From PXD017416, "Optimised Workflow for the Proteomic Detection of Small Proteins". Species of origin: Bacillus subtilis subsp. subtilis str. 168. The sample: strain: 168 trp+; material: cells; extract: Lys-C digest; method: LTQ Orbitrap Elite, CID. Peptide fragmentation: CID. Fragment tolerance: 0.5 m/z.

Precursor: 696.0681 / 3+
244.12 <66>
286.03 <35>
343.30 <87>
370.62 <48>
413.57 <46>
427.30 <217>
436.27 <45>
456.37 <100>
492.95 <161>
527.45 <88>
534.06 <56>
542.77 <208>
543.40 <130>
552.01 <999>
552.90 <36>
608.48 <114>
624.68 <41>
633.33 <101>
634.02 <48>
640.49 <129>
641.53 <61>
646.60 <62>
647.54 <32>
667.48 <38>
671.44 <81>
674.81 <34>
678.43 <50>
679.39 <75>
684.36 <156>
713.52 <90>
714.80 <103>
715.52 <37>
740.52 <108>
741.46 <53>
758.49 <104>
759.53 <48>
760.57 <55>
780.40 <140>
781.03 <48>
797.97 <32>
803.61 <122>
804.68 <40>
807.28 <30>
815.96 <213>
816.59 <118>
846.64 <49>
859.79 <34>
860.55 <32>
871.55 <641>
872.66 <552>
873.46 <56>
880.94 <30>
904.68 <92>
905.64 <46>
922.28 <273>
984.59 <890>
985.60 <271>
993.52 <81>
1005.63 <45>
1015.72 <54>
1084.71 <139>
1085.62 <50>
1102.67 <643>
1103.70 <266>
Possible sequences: unidentified
Observed mass: 2085.182 Da